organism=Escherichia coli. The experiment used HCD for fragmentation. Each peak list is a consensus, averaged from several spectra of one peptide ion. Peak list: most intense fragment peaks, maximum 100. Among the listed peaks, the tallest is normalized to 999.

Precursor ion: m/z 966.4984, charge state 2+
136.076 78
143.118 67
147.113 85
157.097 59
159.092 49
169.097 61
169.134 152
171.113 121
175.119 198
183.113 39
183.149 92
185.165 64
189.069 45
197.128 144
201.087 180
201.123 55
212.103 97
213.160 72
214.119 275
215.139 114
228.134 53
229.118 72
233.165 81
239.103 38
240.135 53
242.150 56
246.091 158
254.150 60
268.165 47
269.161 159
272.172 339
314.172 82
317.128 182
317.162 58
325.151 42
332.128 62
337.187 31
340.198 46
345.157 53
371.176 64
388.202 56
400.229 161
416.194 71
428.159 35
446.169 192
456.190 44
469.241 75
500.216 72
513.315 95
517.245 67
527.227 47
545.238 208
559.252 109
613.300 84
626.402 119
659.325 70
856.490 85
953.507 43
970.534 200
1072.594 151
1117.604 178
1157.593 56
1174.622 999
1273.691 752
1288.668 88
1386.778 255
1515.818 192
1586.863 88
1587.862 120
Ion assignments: [(175.119, "y1 +R"), (272.172, "y2 +P"), (400.229, "y3 +Q"), (513.315, "y4 +L"), (626.402, "y5 +L"), (856.490, "y7 +TE"), (1587.862, "y14"), (157.097, "b2 +VG"), (214.119, "b3 +G"), (345.157, "b4 +M"), (416.194, "b5 +A"), (545.238, "b6 +E"), (953.507, "y8-H2O"), (1157.593, "y10-H2O"), (527.227, "b6-H2O"), (317.162, "a4"), (388.202, "a5"), (517.245, "a6"), (246.091, "int. GGM"), (314.172, "int. AEI"), (317.128, "int. GGMA"), (332.128, "int. MAE")]
Possible identities: {"VGGMAEIVGFN[+0.9840]TELLQPR": "99%"}
Chemical formula: C85H138N22O27S; Theoretical neutral mass: 1930.9822 Da; Explained intensity: 31%; Protein: D-amino acid dehydrogenase (dadA, P0A6J5); Position in protein: 310-327; Residues whose order the peaks leave open: V1-G2, I7-N11, T12-E13